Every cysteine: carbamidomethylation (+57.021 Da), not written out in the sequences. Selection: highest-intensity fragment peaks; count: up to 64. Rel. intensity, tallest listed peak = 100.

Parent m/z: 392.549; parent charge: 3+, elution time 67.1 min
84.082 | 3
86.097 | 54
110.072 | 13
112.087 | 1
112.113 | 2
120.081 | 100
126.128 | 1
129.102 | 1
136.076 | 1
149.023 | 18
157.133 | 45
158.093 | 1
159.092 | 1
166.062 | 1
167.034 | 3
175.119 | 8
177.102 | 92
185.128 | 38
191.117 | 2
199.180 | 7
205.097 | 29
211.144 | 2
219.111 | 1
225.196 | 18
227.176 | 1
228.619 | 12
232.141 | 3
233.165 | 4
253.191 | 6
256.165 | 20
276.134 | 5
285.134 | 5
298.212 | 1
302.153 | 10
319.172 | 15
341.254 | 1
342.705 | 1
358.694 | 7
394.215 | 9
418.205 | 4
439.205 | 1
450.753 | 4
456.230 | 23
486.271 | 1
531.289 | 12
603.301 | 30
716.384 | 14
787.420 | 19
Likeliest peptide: GFALALFHSGR
Confidence in the match: very high, 99%
PTMs: none; Molecular formula: C55H82N16O13; Calculated mass: 1174.6247 Da; Protein match: TPR domain protein (MXAN_1948, Q1DAY7); Protein positions: 1172-1182; Order not fixed by the main ion series: G1-F2
Identified fragments:
86.097: imm. L/I
110.072: imm. H
112.087: imm. R-NH3
120.081: imm. F
157.133: internal AL-CO
158.093: y1-NH3
175.119: y1
177.102: a2
185.128: internal AL
191.117: internal FA-CO
205.097: b2
219.111: internal FA
228.619: y4²⁺
232.141: y2
256.165: internal ALA
276.134: b3
285.134: internal FH
298.212: internal LAL
302.153: y5²⁺
319.172: y3
358.694: y6²⁺
394.215: y7²⁺
439.205: y4-NH3
450.753: y8²⁺
456.230: y4
486.271: y9²⁺
603.301: y5
716.384: y6
787.420: y7

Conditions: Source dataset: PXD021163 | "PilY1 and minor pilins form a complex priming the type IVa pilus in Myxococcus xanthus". Organism of origin: Myxococcus xanthus DK 1622. Sample conditions: strain: DK1622 derivative. Cleavage enzyme: trypsin. Spectrometer: Q Exactive.